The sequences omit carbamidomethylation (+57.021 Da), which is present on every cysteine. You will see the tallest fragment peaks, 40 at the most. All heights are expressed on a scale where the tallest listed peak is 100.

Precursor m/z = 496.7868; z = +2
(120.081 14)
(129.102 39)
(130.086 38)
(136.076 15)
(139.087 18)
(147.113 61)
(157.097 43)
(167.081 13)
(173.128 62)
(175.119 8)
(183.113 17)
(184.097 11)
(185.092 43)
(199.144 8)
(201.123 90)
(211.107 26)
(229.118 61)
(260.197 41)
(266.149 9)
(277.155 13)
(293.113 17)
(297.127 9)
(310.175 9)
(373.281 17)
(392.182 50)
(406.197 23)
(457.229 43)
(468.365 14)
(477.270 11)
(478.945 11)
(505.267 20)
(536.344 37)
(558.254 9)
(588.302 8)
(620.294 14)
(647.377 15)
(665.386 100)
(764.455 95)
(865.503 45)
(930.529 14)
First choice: [Delta:H(2)C(2)]-TTVEYLIK
Match confidence: probable, 90%
Calculated monoisotopic mass: 991.5590 Da
Mass error: +0.0 ppm
Explained intensity: 73%
Protein: Acetyl-CoA carboxylase 1 (ACACA, Q13085)
Protein positions: 589-596
Observed mass: 991.559 Da
Peak annotations:
- y1-H2O, 129.102
- y1-NH3, 130.086
- immonium Y, 136.076
- y1, 147.113
- a2, 201.123
- b2-H2O, 211.107
- b2, 229.118
- y2, 260.197
- int(YL), 277.155
- int(EY), 293.113
- b3-H2O, 310.175
- y3, 373.281
- int(VEY), 392.182
- int(EYL), 406.197
- b4, 457.229
- int(VEYL), 505.267
- y4, 536.344
- b5, 620.294
- y5-H2O, 647.377
- y5, 665.386
- y6, 764.455
- y7, 865.503

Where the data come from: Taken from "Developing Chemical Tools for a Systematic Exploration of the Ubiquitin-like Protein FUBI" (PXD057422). The sample was prepared from Homo sapiens. The enzyme used for digestion was trypsin. Measured on Orbitrap Exploris 480. Charge deconvolution was applied to those fragments whose charge was readable.